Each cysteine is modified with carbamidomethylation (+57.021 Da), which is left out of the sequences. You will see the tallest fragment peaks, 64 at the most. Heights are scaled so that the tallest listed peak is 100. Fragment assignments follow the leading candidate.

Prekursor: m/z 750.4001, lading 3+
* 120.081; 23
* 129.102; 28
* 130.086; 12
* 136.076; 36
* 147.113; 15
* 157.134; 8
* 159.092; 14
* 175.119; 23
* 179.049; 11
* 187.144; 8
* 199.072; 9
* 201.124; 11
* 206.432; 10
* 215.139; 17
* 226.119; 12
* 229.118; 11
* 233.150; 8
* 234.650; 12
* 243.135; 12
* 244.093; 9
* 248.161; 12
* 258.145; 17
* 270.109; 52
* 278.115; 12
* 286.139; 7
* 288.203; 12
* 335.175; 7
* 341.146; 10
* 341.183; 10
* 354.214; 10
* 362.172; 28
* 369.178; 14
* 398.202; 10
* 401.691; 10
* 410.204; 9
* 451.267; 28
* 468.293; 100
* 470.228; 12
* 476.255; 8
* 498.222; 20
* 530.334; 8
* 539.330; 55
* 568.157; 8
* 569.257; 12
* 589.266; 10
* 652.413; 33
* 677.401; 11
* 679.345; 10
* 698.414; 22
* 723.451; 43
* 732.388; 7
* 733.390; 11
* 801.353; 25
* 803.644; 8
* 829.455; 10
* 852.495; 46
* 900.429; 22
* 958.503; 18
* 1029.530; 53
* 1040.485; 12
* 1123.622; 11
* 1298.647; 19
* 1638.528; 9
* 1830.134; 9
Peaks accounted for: 175.119: y1, 468.293: y4, 234.650: y4²⁺, 539.330: y5, 652.413: y6, 723.451: y7, 852.495: y8, 1123.622: y11, 698.414: b6, 829.455: b7, 958.503: b8, 1029.530: b9, 354.214: y3-NH3, 451.267: y4-NH3, 201.124: internal-VE-CO, 215.139: internal-EL-CO, 226.119: internal-APG, 229.118: internal-VE, 243.135: internal-EL, 270.109: internal-PGD, 341.146: internal-APGD, 369.178: internal-PGDV, 498.222: internal-PGDVE, 569.257: internal-PGDVEA
Top hit: KLVDELMEAPGDVEALAPPVR [99%]
Calculated mass: 2248.1773 Da
Matched intensity: 55%
Backbone bonds with an ion: 11 of 20
From protein: Adhesion G protein-coupled receptor E5 (ADGRE5, P48960)
Protein positions: 303-323
Organism: Homo sapiens
Observed mass: 2248.178 Da
Residues whose order the peaks leave open: K1-L6, G11-V13, P18-V20

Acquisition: In terms of species, the sample is from Homo sapiens. The sample: clinical group: histologically normal; time: adult; material: monocytes; extract: basic reversed-phase peptide fractionation; method: basic reversed-phase fractionation, LTQ Orbitrap Elite; fraction: 10. The peptide ions were fragmented by HCD.